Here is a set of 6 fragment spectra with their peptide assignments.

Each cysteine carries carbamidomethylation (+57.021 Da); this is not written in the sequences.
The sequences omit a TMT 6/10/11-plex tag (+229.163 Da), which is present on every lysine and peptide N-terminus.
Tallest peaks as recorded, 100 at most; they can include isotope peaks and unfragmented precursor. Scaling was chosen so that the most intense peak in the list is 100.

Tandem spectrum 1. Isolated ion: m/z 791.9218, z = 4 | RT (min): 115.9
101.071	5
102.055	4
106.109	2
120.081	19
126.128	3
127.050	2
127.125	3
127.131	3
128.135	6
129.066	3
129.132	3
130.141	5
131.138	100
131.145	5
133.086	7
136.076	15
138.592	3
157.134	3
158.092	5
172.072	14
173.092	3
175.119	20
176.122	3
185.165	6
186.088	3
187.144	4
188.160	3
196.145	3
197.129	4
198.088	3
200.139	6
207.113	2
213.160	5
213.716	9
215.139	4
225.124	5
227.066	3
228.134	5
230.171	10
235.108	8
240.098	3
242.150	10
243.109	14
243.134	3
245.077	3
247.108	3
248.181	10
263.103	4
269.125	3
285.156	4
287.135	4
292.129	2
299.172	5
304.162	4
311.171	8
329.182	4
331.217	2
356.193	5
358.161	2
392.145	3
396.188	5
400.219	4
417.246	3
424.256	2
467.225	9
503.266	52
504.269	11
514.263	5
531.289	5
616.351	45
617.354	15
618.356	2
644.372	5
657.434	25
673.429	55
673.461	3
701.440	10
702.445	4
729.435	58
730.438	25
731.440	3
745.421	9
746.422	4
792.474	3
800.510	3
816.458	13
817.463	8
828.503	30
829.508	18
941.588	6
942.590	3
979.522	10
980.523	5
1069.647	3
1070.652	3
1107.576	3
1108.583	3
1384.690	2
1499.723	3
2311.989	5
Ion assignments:
  175.119 y1 +R
  304.162 y2 +E
  417.246 y3 +I
  531.289 y4 +N
  644.372 y5 +L
  745.421 y6 +T
  816.458 y7 +A
  979.522 y8 +Y
  1107.576 y9 +Q
  331.217 b1 +T
  503.266 b3 +GD
  616.351 b4 +L
  729.435 b5 +I
  828.503 b6 +V
  941.588 b7 +I
  1069.647 b8 +Q
  158.092 y1-NH3
  287.135 y2-NH3
  400.219 y3-NH3
  514.263 y4-NH3
  701.440 a5
  800.510 a6
  172.072 internal-GN
  173.092 internal-AT
  185.165 internal-IV-CO
  186.088 internal-NA
  187.144 internal-TL-CO
  197.129 internal-TL-H2O
  200.139 internal-LN-CO
  207.113 internal-YA-CO
  213.160 internal-IV
  215.139 internal-TL
  225.124 internal-IE-H2O
  227.066 internal-ED-H2O
  228.134 internal-LN
  235.108 internal-YA
  242.150 internal-IQ
  243.109 internal-GNA
  243.134 internal-IE
  245.077 internal-ED
  263.103 internal-DF
  285.156 internal-LGN
  292.129 internal-QY
  299.172 internal-QLG
  311.171 internal-TLN-H2O
  329.182 internal-TLN
  356.193 internal-LGNA
  358.161 internal-IED
  392.145 internal-EDF
  101.071 immonium Q
  102.055 immonium E
  120.081 immonium F
  136.076 immonium Y
  230.171 intact tag
  126.128 reporter
  127.125 reporter
  127.131 reporter
  128.135 reporter
  129.132 reporter
  130.141 reporter
  131.138 reporter
  131.145 reporter
  176.122 y1 isotope
  504.269 b3 isotope
  617.354 b4 isotope
  618.356 b4 2nd isotope
  702.445 a5 isotope
  730.438 b5 isotope
  731.440 b5 2nd isotope
  746.422 y6 isotope
  817.463 y7 isotope
  829.508 b6 isotope
  942.590 b7 isotope
  980.523 y8 isotope
  1070.652 b8 isotope
  1108.583 y9 isotope
Best match: TGDLIVIQLGNAIEDFEQYATLNIER, 99%
Theoretical neutral mass: 3163.6604 Da
Bond coverage: 16 of 25
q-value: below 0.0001
From protein: Vitellogenin-2 (Yp2, P02844)
Location: 202-227

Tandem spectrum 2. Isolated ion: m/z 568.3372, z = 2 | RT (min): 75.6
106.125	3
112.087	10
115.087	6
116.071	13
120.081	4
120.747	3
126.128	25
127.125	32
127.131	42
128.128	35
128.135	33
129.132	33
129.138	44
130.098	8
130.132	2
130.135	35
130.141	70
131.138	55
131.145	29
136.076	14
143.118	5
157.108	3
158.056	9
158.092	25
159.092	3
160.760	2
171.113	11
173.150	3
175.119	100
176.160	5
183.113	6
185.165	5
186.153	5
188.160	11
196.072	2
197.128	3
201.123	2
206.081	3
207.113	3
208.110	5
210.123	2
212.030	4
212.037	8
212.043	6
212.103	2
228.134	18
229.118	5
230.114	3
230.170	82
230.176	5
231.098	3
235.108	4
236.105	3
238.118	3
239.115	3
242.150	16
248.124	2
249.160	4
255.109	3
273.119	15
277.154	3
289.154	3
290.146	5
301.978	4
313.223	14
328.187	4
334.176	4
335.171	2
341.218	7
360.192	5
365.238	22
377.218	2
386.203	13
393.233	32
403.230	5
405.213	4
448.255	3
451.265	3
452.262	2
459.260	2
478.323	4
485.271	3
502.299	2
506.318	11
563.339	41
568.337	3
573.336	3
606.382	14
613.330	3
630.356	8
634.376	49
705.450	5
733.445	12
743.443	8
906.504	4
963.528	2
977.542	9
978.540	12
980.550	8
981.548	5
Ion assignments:
  175.119 y1 +R
  290.146 y2 +D
  403.230 y3 +L
  502.299 y4 +V
  573.336 y5 +A
  630.356 y6 +G
  743.443 y7 +I
  393.233 b1 +Y
  506.318 b2 +I
  563.339 b3 +G
  634.376 b4 +A
  733.445 b5 +V
  157.108 y1-H2O
  158.092 y1-NH3
  273.119 y2-NH3
  386.203 y3-NH3
  485.271 y4-NH3
  613.330 y6-NH3
  365.238 a1
  478.323 a2
  606.382 a4
  705.450 a5
  568.337 precursor^2+
  143.118 internal-IG-CO
  171.113 internal-IG
  201.123 internal-LD-CO
  228.134 internal-GAV
  229.118 internal-LD
  242.150 internal-IGA
  328.187 internal-VLD
  341.218 internal-IGAV
  112.087 immonium R-NH3
  136.076 immonium Y
  230.170 intact tag
  126.128 reporter
  127.125 reporter
  127.131 reporter
  128.128 reporter
  128.135 reporter
  129.132 reporter
  129.138 reporter
  130.132 reporter
  130.135 reporter
  130.141 reporter
  131.138 reporter
  131.145 reporter
Best match: YIGAVLDR, 99%
Theoretical neutral mass: 1134.6600 Da
Bond coverage: 7 of 7
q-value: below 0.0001
From protein: Glutamate synthase [NADH] (Glts, M9NFH8)
Location: 425-432

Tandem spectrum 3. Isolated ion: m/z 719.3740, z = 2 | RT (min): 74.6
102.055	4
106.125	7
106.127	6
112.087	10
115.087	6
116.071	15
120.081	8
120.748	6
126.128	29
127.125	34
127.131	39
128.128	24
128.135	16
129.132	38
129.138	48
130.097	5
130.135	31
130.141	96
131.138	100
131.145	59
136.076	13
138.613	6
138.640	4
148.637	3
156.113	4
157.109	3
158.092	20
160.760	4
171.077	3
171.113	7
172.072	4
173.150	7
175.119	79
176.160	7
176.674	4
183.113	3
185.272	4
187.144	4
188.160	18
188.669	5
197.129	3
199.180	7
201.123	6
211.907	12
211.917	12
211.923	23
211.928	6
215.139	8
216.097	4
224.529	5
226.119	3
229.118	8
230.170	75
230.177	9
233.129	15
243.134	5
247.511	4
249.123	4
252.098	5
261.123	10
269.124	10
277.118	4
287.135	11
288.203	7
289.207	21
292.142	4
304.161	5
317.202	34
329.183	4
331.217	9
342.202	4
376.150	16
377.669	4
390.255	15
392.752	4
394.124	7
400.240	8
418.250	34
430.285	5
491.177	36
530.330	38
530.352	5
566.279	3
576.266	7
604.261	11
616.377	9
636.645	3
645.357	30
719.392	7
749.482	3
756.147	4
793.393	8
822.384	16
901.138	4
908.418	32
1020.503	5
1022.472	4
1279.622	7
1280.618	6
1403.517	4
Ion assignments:
  175.119 y1 +R
  304.161 y2 +E
  530.330 y4 +LL
  645.357 y5 +D
  1020.503 y8 +PYD
  317.202 b1 +S
  418.250 b2 +T
  793.393 b5 +PYD
  908.418 b6 +D
  157.109 y1-H2O
  158.092 y1-NH3
  287.135 y2-NH3
  400.240 b2-H2O
  289.207 a1
  390.255 a2
  342.202 internal-DLL
  376.150 internal-PYD
  394.124 internal-YDD
  491.177 internal-PYDD
  604.261 internal-PYDDL
  102.055 immonium E
  112.087 immonium R-NH3
  136.076 immonium Y
  230.170 intact tag
  126.128 reporter
  127.125 reporter
  127.131 reporter
  128.128 reporter
  128.135 reporter
  129.132 reporter
  129.138 reporter
  130.135 reporter
  130.141 reporter
  131.138 reporter
  131.145 reporter
Best match: STPYDDLLER, 99%
Theoretical neutral mass: 1436.7350 Da
Bond coverage: 6 of 9
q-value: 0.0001

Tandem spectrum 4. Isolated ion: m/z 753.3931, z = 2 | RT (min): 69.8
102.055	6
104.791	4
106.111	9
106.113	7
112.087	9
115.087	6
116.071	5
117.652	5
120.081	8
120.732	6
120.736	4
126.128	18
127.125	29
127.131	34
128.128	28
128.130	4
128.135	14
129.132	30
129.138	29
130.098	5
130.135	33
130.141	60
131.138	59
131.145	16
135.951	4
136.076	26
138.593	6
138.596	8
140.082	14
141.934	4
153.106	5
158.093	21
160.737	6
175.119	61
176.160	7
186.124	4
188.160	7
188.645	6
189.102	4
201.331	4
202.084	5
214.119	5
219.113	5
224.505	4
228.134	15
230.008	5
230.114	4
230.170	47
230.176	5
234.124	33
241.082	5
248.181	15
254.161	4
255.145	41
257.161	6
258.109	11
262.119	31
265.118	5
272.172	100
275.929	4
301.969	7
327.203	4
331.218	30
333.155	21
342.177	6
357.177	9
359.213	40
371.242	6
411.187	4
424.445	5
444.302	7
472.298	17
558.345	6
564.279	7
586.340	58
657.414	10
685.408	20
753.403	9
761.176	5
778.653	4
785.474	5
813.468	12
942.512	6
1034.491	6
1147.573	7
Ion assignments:
  175.119 y1 +R
  272.172 y2 +P
  564.279 y4 +YE
  1034.491 y8
  1147.573 y9 +L
  359.213 b1 +E
  472.298 b2 +L
  586.340 b3 +N
  685.408 b4 +V
  813.468 b5 +Q
  942.512 b6 +E
  158.093 y1-NH3
  254.161 y2-H2O
  255.145 y2-NH3
  331.218 a1
  444.302 a2
  558.345 a3
  657.414 a4
  785.474 a5
  186.124 internal-NV-CO
  214.119 internal-NV
  228.134 internal-LN
  230.114 internal-QE-CO
  258.109 internal-QE
  327.203 internal-LNV
  342.177 internal-NVQ
  357.177 internal-VQE
  102.055 immonium E
  112.087 immonium R-NH3
  136.076 immonium Y
  230.170 intact tag
  126.128 reporter
  127.125 reporter
  127.131 reporter
  128.128 reporter
  128.130 reporter
  128.135 reporter
  129.132 reporter
  129.138 reporter
  130.135 reporter
  130.141 reporter
  131.138 reporter
  131.145 reporter
Best match: ELNVQEYEPR, 99%
Theoretical neutral mass: 1504.7725 Da
Bond coverage: 8 of 9
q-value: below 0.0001
From protein: Transcription initiation factor TFIID subunit 9 (Taf9, Q27272)
Location: 31-40

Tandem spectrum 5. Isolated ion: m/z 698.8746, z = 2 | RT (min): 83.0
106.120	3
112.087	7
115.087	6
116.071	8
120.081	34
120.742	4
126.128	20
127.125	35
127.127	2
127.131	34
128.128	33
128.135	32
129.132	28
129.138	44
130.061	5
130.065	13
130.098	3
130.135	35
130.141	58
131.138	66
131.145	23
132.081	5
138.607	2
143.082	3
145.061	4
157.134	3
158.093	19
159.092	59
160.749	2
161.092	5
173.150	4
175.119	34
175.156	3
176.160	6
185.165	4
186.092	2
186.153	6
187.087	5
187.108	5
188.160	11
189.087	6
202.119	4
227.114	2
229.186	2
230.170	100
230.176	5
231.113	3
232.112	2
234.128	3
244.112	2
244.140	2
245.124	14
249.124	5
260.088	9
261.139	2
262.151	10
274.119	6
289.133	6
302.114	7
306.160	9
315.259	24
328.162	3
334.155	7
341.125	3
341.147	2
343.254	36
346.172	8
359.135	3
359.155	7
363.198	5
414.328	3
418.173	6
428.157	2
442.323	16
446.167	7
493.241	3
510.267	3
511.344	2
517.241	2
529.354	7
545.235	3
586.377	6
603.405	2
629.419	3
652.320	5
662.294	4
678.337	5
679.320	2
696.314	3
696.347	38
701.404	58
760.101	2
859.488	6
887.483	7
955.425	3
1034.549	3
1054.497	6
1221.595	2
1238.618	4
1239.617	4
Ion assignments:
  175.119 y1 +R
  262.151 y2 +S
  363.198 y3 +T
  510.267 y4 +F
  696.347 y5 +W
  955.425 y8 +SGD
  1054.497 y9 +V
  343.254 b1 +L
  442.323 b2 +V
  529.354 b3 +S
  586.377 b4 +G
  701.404 b5 +D
  887.483 b6 +W
  1034.549 b7 +F
  158.093 y1-NH3
  244.140 y2-H2O
  245.124 y2-NH3
  346.172 y3-NH3
  493.241 y4-NH3
  678.337 y5-H2O
  679.320 y5-NH3
  511.344 b3-H2O
  315.259 a1
  414.328 a2
  859.488 a6
  145.061 internal-SG
  161.092 internal-TS-CO
  187.108 internal-VS
  189.087 internal-TS
  231.113 internal-FT-H2O
  249.124 internal-FT
  260.088 internal-SGD
  274.119 internal-DW-CO
  302.114 internal-DW
  306.160 internal-WF-CO
  334.155 internal-WF
  359.135 internal-GDW
  359.155 internal-VSGD
  446.167 internal-SGDW
  112.087 immonium R-NH3
  120.081 immonium F
  159.092 immonium W
  230.170 intact tag
  126.128 reporter
  127.125 reporter
  127.127 reporter
  127.131 reporter
  128.128 reporter
  128.135 reporter
  129.132 reporter
  129.138 reporter
  130.135 reporter
  130.141 reporter
  131.138 reporter
  131.145 reporter
Best match: LVSGDWFTSR, 99%
Theoretical neutral mass: 1395.7350 Da
Bond coverage: 9 of 9
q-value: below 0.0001
From protein: Serine/threonine-protein phosphatase PP2A 65 kDa regulatory subunit (Pp2A-29B, P36179)
Location: 137-146

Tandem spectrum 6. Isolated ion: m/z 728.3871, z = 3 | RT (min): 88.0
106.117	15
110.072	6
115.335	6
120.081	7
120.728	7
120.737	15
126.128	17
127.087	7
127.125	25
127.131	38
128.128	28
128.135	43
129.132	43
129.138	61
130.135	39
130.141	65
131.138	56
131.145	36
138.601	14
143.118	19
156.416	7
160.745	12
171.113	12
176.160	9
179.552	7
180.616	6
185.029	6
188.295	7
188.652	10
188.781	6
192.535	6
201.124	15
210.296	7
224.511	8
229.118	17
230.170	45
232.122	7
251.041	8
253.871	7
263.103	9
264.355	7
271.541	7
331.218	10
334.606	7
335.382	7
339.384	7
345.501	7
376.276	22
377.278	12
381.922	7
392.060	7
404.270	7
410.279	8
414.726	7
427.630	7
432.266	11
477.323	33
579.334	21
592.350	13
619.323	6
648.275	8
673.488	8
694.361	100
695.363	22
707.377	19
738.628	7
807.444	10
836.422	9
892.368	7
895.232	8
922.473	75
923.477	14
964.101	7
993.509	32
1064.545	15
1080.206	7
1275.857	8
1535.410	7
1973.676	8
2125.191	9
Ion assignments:
  376.276 y1 +K
  477.323 y2 +T
  592.350 y3 +D
  707.377 y4 +D
  836.422 y5 +E
  331.218 b1 +T
  432.266 b2 +T
  579.334 b3 +F
  694.361 b4 +D
  807.444 b5 +L
  922.473 b6 +D
  993.509 b7 +A
  1064.545 b8 +A
  404.270 a2
  143.118 internal-LG-CO
  171.113 internal-LG
  201.124 internal-DL-CO
  229.118 internal-DL
  263.103 internal-FD
  120.081 immonium F
  230.170 intact tag
  126.128 reporter
  127.125 reporter
  127.131 reporter
  128.128 reporter
  128.135 reporter
  129.132 reporter
  129.138 reporter
  130.135 reporter
  130.141 reporter
  131.138 reporter
  131.145 reporter
  377.278 y1 isotope
  695.363 b4 isotope
  923.477 b6 isotope
Best match: TTFDLDAALGLEDDTK, 99%
Theoretical neutral mass: 2182.1411 Da
Bond coverage: 13 of 15
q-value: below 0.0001
From protein: Eukaryotic translation initiation factor 2 subunit 2 (eIF2beta, P41375)
Location: 20-35

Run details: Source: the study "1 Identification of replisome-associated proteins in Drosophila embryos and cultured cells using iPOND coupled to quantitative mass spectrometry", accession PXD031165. Sample organism: Drosophila melanogaster. Proteolysis was carried out with trypsin. Tandem mass spectra were obtained by HCD.